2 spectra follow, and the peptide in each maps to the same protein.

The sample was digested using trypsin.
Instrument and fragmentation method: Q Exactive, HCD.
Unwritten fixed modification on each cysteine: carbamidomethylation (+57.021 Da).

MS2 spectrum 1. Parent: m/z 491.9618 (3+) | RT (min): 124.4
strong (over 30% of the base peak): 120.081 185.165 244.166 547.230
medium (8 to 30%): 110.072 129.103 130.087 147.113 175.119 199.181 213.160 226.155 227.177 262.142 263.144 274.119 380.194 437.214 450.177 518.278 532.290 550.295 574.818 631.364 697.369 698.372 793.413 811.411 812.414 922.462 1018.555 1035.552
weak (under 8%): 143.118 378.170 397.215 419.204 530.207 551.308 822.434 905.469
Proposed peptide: IVLLLEHDTPVPK
Est. probability: 99%
Fragment matches: [(244.166, "y2"), (185.165, "a2"), (213.160, "b2"), (110.072, "H immonium"), (147.113, "y1"), (129.103, "y1-H2O"), (793.413, "y7"), (631.364, "y11^2"), (226.155, "y2-H2O"), (1035.552, "y9"), (922.462, "y8"), (574.818, "y10^2"), (380.194, "int. LEH"), (130.087, "y1-NH3"), (518.278, "y9^2"), (397.215, "y7^2")]

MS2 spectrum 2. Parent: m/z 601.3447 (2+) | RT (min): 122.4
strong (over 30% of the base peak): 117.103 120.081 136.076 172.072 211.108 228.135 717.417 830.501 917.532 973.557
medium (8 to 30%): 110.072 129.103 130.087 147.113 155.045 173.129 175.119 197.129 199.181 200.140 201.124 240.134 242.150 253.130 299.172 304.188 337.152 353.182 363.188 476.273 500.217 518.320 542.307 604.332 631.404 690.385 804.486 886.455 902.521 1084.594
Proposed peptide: GNISLLQLSEK
Est. probability: 99%
Fragment matches: [(917.532, "y8"), (172.072, "b2"), (717.417, "y6"), (830.501, "y7"), (147.113, "y1"), (363.188, "y3"), (476.273, "y4"), (129.103, "y1-H2O"), (604.332, "y5"), (130.087, "y1-NH3"), (155.045, "b2-NH3")]

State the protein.
Seizure threshold 2 homolog (mouse) (SZT2, A0A8V0ZJY5, Gallus gallus).